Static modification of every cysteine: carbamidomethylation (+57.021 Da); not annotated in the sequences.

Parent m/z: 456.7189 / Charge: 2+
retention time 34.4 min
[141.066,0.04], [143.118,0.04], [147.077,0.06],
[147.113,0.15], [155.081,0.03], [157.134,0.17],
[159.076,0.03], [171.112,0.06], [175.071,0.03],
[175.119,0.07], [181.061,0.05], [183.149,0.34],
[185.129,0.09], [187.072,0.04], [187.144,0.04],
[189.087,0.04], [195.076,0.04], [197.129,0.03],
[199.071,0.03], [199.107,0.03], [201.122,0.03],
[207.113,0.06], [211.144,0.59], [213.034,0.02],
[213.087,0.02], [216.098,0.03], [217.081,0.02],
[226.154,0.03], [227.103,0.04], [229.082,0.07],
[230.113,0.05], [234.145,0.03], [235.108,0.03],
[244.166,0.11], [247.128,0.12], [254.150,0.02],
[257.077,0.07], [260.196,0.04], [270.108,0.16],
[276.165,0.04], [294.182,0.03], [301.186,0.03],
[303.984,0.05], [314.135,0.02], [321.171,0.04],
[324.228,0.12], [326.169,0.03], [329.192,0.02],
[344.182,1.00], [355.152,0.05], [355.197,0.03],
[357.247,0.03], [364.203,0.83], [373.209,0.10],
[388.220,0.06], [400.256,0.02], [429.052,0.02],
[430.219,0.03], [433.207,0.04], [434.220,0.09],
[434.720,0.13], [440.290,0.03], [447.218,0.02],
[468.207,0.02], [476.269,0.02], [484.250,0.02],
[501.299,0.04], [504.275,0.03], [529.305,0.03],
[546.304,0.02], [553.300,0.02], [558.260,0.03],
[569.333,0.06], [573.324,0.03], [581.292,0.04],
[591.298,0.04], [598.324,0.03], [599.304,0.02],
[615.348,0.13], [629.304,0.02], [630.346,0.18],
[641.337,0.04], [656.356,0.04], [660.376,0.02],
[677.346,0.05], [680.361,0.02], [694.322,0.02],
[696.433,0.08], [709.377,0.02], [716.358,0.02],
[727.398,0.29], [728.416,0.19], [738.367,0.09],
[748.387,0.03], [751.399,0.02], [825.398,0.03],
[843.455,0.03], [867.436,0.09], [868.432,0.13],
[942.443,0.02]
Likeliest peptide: SSFDELSK
Assignment confidence: very likely
Molecular formula: C39H61N9O16 | Bonds covered: 6 of 7 | Protein match: Ubiquitin protein ligase E3 component n-recognin 4 (UBR4, A0AAA9TU63) | Neutral mass: 911.423 Da
Marked peaks:
147.077,a2
147.113,y1
175.071,b2
234.145,y2
476.269,y4
591.298,y5
738.367,y6
825.398,y7

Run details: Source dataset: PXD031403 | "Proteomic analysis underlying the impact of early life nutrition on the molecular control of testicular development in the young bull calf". The biological source of the sample is Bos taurus. Experimental condition: material: testes parenchyma. Digestion protease: trypsin. Instrument and fragmentation method: Q Exactive, HCD.